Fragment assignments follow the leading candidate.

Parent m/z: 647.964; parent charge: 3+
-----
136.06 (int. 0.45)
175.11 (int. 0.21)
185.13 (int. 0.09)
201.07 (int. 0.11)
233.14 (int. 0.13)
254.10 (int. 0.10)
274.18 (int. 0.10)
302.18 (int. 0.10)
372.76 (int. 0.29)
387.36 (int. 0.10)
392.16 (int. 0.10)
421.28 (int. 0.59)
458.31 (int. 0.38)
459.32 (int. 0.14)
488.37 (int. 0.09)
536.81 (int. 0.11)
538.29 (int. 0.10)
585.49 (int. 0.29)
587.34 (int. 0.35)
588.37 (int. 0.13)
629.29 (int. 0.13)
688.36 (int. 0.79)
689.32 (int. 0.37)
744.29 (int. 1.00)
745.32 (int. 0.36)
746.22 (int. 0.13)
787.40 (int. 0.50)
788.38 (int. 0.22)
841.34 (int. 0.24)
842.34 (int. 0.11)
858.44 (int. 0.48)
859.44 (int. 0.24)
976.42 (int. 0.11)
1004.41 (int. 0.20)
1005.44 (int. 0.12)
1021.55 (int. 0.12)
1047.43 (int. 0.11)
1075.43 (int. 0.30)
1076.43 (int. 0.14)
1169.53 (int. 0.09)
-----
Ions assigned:
175.11  y1
254.10  b2
274.18  y2
372.76  b7^2
387.36  y3
421.28  b8^2
458.31  y4
459.32  y4 13C
587.34  y5
588.37  y5 13C
629.29  b6
688.36  y6
689.32  y6 13C
744.29  b7
745.32  b7 13C
787.40  y7
788.38  y7 13C
841.34  b8
842.34  b8 13C
858.44  y8
859.44  y8 13C
Top candidate: RPSANCDPY(ph)AVTEAIVR
Confidence: 90%
Runners-up: RPSANCDPYAVT(ph)EAIVR (prob. 5%)
Modifications: phosphorylation on Y9
Calculated mass: 1940.8816 Da
Bonds covered: 12 of 16
Protein match: Glutamine synthetase (Glul, P09606)
Species: Rattus norvegicus
Stretches of unproven order: R1-P2, S3-C6

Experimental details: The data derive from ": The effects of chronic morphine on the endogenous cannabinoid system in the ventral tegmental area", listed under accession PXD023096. Source species: Rattus norvegicus. Conditions of this sample: strain: Sprague Dawley; material: ventral tegmental area tissue; extract: RIPA lysate, SDS-PAGE in-gel trypsin digest. Spectra from Orbitrap Fusion Lumos. Low-resolution MS/MS; allow 0.5 m/z on fragment masses.